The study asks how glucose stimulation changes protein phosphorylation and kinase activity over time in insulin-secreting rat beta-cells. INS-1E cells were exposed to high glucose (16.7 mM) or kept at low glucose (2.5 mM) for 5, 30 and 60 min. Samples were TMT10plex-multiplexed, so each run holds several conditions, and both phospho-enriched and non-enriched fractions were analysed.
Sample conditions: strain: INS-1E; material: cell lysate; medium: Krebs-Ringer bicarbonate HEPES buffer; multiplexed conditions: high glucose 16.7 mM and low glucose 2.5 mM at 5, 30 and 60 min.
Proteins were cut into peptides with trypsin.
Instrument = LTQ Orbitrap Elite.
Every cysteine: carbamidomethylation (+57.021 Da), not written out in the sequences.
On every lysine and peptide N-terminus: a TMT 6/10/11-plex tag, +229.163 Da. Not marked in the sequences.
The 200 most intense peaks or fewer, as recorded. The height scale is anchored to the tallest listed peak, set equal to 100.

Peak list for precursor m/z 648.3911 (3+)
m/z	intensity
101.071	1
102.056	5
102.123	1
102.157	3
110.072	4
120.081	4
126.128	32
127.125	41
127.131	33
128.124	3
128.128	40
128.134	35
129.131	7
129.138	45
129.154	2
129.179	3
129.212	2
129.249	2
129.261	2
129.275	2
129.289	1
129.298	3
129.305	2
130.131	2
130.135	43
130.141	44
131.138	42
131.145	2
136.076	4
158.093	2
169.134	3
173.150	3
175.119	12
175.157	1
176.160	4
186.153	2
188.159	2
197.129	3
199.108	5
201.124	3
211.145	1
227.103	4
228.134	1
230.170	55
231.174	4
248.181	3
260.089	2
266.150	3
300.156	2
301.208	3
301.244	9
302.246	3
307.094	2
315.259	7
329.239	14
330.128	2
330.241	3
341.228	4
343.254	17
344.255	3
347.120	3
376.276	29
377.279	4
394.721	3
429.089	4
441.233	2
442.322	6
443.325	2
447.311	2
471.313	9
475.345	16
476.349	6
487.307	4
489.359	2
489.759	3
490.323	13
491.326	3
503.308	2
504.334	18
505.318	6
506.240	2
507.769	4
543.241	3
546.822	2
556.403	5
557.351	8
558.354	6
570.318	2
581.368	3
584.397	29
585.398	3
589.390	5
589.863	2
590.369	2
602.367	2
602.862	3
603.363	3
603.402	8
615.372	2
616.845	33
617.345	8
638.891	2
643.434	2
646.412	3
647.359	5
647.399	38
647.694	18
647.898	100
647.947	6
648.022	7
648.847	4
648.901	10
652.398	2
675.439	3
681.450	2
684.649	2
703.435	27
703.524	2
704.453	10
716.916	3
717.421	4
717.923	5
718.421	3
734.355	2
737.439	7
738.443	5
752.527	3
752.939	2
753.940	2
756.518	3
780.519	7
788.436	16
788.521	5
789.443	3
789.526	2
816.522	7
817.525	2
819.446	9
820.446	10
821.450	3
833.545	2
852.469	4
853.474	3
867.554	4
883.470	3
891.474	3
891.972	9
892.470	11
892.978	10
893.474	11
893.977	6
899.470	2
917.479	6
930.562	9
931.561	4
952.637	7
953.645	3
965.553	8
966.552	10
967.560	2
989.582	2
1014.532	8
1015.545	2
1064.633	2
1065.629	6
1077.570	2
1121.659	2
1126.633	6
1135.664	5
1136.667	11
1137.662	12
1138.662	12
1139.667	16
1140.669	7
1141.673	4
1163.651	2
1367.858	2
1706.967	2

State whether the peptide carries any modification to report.
No modifications to list.

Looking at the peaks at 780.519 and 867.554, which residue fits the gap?
Observed difference: 87.035. Matching residue: serine (S). Residue mass: 87.032.

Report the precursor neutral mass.
1942.151 Da, obtained as 3 × (m/z − 1.00728).

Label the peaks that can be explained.
101.071: immonium Q, 126.128: reporter, 127.125: reporter, 127.131: reporter, 128.124: reporter, 128.128: reporter, 128.134: reporter, 129.131: reporter, 129.138: reporter, 130.131: reporter, 130.135: reporter, 130.141: reporter, 131.138: reporter, 131.145: reporter, 230.170: tag ion, 231.174: tag ion 13C, 260.089: int SGD, 315.259: a_1, 343.254: b_1, 344.255: b_1 13C, 347.120: int SSGD, 376.276: y_1, 377.279: y_1 13C, 471.313: b_3, 487.307: y_2-NH3, 504.334: y_2, 543.241: int PVSSGD, 556.403: a_4, 584.397: b_4, 585.398: b_4 13C, 603.402: y_3, 681.450: b_5, 704.453: y_4, 752.527: a_6, 780.519: b_6, 867.554: b_7, 989.582: y_7, 1126.633: b_10, 1163.651: y_9

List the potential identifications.
1) LGALPVSSGDLTVQK - 99%